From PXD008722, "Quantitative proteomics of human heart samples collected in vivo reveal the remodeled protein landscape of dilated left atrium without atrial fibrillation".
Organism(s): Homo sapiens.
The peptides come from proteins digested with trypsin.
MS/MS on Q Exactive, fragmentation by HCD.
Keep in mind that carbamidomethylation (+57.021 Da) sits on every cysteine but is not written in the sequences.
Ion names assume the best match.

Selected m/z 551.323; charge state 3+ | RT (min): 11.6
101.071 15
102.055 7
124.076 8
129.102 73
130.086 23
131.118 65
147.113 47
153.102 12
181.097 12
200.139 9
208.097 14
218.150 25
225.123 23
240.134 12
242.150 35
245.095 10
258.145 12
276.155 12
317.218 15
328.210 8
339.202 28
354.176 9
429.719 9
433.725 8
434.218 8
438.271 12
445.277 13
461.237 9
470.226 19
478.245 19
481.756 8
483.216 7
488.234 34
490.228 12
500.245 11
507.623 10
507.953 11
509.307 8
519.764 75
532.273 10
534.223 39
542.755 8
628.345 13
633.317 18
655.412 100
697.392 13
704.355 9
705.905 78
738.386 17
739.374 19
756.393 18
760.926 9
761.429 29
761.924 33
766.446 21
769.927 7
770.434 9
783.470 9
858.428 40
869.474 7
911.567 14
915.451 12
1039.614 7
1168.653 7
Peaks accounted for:
147.11 → y1
218.15 → y2
317.22 → y3
445.28 → y4
655.41 → y6
328.21 → y6++
783.47 → y7
911.57 → y8
1039.61 → y9
705.91 → y13++
769.93 → y14++
242.15 → b2
869.47 → b8
129.10 → y1-H2O
130.09 → y1-NH3
200.14 → y2-H2O
766.45 → y7-NH3
697.39 → y13-NH3++
760.93 → y14-H2O++
761.43 → y14-NH3++
225.12 → b2-NH3
339.20 → int QPL
438.27 → int PLQV
509.31 → int PLQVA
101.07 → immonium Q
102.06 → immonium E
761.92 → y14-NH3++ 13C
770.43 → y14++ 13C
Leading candidate: LQGGKEQKQPLQVAK (99%)
Monoisotopic mass: 1650.9417 Da; Explained intensity: 53%; Bonds covered: 10 of 14; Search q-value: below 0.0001; From protein: Synaptopodin-2 (SYNPO2, Q9UMS6); Observed mass: 1650.947 Da